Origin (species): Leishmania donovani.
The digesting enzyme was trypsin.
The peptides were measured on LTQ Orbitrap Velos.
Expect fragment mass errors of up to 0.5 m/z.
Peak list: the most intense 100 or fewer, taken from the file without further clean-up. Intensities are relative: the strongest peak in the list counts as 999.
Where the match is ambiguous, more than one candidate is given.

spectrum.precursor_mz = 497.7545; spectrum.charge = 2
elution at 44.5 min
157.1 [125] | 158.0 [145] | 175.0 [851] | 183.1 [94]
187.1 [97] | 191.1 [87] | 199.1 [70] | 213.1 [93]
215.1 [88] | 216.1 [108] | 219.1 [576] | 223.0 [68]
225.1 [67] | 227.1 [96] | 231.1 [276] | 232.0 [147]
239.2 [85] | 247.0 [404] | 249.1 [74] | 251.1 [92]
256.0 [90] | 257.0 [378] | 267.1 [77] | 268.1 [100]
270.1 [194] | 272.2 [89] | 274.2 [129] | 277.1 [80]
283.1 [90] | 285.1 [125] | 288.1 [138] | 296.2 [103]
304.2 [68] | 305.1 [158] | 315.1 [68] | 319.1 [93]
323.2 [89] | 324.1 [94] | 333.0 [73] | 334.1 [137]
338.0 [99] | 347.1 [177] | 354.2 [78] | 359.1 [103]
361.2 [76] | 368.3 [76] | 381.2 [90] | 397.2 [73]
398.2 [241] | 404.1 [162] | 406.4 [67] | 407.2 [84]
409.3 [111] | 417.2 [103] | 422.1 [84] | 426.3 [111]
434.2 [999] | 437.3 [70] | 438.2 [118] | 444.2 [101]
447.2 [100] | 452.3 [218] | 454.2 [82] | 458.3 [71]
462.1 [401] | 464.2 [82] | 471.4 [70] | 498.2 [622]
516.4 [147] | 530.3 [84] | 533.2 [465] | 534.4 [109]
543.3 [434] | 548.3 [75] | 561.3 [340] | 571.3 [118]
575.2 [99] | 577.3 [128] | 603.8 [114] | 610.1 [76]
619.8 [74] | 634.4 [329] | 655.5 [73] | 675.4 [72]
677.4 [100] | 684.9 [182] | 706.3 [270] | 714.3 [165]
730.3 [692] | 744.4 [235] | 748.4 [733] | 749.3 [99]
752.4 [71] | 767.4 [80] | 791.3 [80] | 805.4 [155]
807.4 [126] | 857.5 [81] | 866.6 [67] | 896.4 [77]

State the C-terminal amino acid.
R (arginine).

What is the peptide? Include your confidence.
  VFNTVSDGR [99%]

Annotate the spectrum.
157.1 y1-H2O, 175.0 y1, 219.1 a2, 247.0 b2, 267.1 y5++, 347.1 y3, 361.2 b3, 434.2 y4, 444.2 b4-H2O, 462.1 b4, 533.2 y5, 543.3 b5-H2O, 561.3 b5, 634.4 y6, 748.4 y7, 749.3 y7 13C

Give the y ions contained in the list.
y1, y3, y4, y5, y6 and y7.